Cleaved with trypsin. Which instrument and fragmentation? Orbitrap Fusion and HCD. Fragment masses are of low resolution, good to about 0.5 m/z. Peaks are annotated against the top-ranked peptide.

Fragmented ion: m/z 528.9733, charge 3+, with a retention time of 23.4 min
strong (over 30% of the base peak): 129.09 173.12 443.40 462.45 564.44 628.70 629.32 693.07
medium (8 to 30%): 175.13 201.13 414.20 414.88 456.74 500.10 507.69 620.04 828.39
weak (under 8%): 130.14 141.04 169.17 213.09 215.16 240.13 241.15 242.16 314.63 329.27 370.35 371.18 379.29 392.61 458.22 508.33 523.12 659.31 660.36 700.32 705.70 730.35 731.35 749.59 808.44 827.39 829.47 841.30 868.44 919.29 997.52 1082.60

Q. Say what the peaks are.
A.
* 175.13 = y(1)
* 443.40 = y(8)^2
* 507.69 = y(9)^2
* 564.44 = y(10)^2
* 629.32 = y(11)^2
* 693.07 = y(12)^2
* 462.45 = y(12)^3
* 749.59 = y(13)^2
* 500.10 = y(13)^3
* 201.13 = b(2)
* 329.27 = b(3)
* 458.22 = b(4)
* 700.32 = b(6)
* 370.35 = y(3)-17
* 620.04 = y(11)-18^2
* 173.12 = a(2)
* 523.12 = parent-18^3

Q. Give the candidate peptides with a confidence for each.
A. SLKEIETRPGSIVR (99%)

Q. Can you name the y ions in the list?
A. y1, y8, y9, y10, y11, y12 and y13.

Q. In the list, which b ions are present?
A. b2, b3, b4 and b6.

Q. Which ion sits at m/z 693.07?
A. m/z 693.07 is due to y(12)^2, that is, the last 12 residues (KEIETRPGSIVR), charge 2+.